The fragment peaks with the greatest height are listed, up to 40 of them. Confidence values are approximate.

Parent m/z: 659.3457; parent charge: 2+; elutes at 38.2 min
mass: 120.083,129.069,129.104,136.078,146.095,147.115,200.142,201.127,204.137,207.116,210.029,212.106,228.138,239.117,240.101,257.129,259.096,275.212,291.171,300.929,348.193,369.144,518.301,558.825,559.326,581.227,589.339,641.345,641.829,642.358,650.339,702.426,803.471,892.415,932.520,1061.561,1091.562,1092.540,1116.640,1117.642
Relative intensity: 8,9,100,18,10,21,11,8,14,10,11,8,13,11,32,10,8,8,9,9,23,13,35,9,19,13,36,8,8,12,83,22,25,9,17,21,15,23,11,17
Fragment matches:
129.104 → y_1-H2O
650.339 → precursor-H2O++
589.339 → y_7
518.301 → y_6
240.101 → b_2-NH3
803.471 → y_9
348.193 → y_4
702.426 → y_8
1061.561 → y_11
147.115 → y_1
932.520 → y_10
204.137 → y_2
369.144 → b_3-NH3
228.138 → int GLG
239.117 → b_2-H2O
257.129 → b_2
291.171 → y_3
129.069 → int AG
259.096 → int EE
Best match: QQEETLAGLGSGK (prob. 0.99)
Calculated monoisotopic mass: 1316.6572 Da
Precursor mass error: +14.9 ppm
Intensity explained: 67%
Bond coverage: 10 of 12
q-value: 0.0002
Protein match: Transcription-repair-coupling factor (mfd, A0A2X0SDE7)
Organism: Brochothrix thermosphacta

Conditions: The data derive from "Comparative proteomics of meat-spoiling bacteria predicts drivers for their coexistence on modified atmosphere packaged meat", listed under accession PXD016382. Protease: trypsin. The spectra come from Q Exactive HF-X, and fragmentation was by HCD.